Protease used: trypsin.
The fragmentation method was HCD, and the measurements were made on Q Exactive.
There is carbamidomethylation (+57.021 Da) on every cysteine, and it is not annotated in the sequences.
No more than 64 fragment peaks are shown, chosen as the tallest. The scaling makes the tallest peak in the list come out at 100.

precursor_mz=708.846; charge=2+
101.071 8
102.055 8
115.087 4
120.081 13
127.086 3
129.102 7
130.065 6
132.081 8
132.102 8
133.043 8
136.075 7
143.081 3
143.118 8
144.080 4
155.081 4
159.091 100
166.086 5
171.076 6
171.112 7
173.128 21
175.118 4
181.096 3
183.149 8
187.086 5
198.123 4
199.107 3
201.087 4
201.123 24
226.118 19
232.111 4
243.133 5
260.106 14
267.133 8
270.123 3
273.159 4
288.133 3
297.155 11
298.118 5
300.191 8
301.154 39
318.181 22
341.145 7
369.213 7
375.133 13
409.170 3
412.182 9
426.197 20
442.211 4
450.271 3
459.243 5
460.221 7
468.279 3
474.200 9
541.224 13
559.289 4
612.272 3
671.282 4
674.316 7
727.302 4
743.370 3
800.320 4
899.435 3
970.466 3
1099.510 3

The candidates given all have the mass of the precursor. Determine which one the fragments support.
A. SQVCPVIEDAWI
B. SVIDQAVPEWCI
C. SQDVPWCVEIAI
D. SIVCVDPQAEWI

The answer is SIVCVDPQAEWI, option D.

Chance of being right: 99%
Interpreted peaks:
- 159.091: imm(W)
- 201.123: b2
- 318.181: y2
- 173.128: a2
- 426.197: internal PQAE
- 375.133: internal CVD
- 297.155: internal PQA
- 412.182: internal DPQA
- 474.200: internal VCVD
- 102.055: imm(E)
- 133.043: imm(C(cam))
- 101.071: imm(Q)
- 132.102: y1
- 300.191: b3
- 460.221: b4
- 674.316: b6
- 341.145: internal DPQ
- 442.211: b4-H2O
- 559.289: b5
- 743.370: y6
- 899.435: b8
- 1099.510: b10
- 612.272: internal PQAEW
- 970.466: b9